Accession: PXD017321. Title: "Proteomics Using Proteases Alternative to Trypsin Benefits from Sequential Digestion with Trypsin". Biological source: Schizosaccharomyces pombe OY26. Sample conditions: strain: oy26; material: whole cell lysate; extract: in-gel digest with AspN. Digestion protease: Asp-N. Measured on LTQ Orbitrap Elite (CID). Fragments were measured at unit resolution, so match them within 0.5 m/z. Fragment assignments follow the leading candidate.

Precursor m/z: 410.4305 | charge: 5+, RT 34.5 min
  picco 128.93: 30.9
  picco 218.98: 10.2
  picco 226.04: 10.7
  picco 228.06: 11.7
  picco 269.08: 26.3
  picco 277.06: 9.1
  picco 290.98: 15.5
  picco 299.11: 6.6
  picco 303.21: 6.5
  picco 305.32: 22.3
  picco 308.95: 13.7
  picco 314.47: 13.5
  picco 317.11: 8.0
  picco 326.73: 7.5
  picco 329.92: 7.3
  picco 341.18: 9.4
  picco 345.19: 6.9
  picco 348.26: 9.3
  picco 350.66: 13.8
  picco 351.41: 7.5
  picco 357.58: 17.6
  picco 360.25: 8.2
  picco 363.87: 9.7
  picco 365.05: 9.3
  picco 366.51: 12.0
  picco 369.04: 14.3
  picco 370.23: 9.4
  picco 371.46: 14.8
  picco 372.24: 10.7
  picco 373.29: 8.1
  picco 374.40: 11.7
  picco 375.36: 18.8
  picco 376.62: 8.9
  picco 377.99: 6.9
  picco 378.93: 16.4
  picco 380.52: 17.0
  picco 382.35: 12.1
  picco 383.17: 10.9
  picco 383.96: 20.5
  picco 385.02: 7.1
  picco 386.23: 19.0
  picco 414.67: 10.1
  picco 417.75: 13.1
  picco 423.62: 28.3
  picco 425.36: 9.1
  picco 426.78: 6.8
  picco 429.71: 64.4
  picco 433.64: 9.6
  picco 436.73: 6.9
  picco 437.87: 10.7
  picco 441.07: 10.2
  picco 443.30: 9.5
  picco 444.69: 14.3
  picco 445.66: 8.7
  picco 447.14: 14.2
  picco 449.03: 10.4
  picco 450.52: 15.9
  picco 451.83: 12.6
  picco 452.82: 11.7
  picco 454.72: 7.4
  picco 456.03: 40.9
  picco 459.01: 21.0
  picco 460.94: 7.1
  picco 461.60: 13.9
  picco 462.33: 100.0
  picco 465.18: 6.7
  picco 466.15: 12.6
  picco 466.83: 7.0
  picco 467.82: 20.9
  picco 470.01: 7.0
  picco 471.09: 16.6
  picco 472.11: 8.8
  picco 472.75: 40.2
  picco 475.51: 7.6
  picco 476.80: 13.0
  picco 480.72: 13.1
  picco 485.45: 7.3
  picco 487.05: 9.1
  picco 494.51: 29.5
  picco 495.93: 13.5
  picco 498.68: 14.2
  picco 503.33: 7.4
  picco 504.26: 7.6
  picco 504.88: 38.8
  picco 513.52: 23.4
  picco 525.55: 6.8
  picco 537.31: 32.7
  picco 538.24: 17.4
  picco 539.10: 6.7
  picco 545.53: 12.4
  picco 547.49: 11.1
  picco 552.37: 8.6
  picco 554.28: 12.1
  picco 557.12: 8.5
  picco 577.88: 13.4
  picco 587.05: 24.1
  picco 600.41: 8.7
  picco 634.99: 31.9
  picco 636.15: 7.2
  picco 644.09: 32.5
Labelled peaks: y5 537.31, b10^2 600.41, b11^2 644.09, b11^3 429.71, b13^3 504.88, b11-H2O^2 634.99, b12^3 or b8-H2O^2 462.33, y10^2 or b5-H2O 554.28
Plausible peptides:
1) DRRSGKKIEESPKFVKSG 0.99
Mods: none; Mass error: -0.6 ppm; Explained intensity: 21%; Order not fixed by the main ion series: D1-E10, P12-K13, F14-G18